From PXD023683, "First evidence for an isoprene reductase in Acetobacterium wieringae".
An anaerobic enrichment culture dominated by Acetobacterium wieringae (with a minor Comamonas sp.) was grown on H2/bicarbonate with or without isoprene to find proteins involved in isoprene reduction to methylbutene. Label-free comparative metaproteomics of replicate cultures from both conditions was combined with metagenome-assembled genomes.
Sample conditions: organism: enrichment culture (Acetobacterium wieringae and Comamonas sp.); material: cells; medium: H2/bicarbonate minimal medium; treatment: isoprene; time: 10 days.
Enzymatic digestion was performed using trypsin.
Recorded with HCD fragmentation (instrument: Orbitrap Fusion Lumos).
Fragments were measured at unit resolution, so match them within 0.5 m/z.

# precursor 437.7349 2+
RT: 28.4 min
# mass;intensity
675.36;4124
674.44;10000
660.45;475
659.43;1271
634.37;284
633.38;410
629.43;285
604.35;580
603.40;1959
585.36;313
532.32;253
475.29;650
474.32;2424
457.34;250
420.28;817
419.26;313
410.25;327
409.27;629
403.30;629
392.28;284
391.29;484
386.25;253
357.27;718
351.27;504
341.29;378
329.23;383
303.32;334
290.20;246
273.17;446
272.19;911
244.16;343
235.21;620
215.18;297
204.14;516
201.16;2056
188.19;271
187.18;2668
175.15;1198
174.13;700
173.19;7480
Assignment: SIAEALDR (0.99)
PTMs: none; Mass error: -0.4 ppm; Explained intensity: 70%; Bonds covered: 6 of 7; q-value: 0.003; Residues the ladder does not order: S1-I2
Fragment matches:
175.15 y1
290.20 y2
403.30 y3
474.32 y4
603.40 y5
674.44 y6
201.16 b2
272.19 b3
386.25 y3-NH3
457.34 y4-NH3
173.19 a2
244.16 a3
475.29 y4 13C
604.35 y5 13C
675.36 y6 13C